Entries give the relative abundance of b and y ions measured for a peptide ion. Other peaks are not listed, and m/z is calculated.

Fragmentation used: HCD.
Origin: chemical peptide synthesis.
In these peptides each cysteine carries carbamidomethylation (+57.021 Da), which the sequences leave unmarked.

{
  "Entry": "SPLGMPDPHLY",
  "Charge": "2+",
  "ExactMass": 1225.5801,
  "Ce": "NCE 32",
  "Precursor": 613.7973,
  "mz": [529.2769,741.3566,355.1976,185.0921,929.4186,486.2381,698.3178,1042.5027,298.1761,432.2242,872.3971,466.7184,295.1652,795.3705,932.4294,570.2813,182.0812,644.3038,523.2604],
  "height": [100,37,34,33,30,24,16,16,14,14,9,9,5,4,4,4,3,2,1],
  "annotation": ["y4","y6","b4","b2","y8","b5","b7","y9","b3","y3","y7","b9++","y2","b8","b9","y10++","y1","y5","b10++"]
}

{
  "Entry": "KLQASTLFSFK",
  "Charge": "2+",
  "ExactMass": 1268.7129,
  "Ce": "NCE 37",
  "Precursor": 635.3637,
  "mz": [381.2133,528.2817,147.1128,294.1812,900.4825,1028.5411,742.4457,829.4454,1141.6252,641.3657,242.1863,629.3617,370.2449,889.5142,441.2820,976.5462,1123.6146,415.2263],
  "height": [100,96,92,84,77,62,58,56,48,41,30,18,17,14,11,10,6,2],
  "annotation": ["y3","y4","y1","y2","y8","y9","b7","y7","y10","y5","b2","b6","b3","b8","b4","b9","b10","y7++"]
}

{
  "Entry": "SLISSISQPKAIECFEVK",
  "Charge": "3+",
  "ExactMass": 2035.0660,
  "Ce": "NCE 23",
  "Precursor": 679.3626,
  "mz": [861.9402,918.4822,201.1234,818.4242,314.2074,774.9081,718.3661,610.8208,674.8501,401.2395,1220.6344,995.4866,246.1812,924.4495,147.1128],
  "height": [100,75,35,27,12,11,10,4,3,3,2,1,1,1,1],
  "annotation": ["y15++","y16++","b2","y14++","b3","y13++","y12++","y10++","y11++","b4","y10","y8","y2","y7","y1"]
}

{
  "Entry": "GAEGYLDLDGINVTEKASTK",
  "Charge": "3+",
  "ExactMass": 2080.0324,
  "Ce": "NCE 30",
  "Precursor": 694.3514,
  "mz": [802.4305,745.8885,688.3750,912.4729,977.5262,129.0659,764.4149,631.8329,147.1128,1262.6587,883.9622,574.3195,967.9707,315.1299,976.9942,1147.6317,1490.7697,258.1085,335.1925,663.3672,489.2667,406.2296],
  "height": [100,85,69,69,63,50,31,31,30,28,28,22,21,17,16,16,13,13,11,11,10,10],
  "annotation": ["y15++","y14++","y13++","y17++","y9","b2","y7","y12++","y1","y12","y16++","y11++","b19++","b4","y18++","y11","y14","b3","y3","y6","y9++","y4"]
}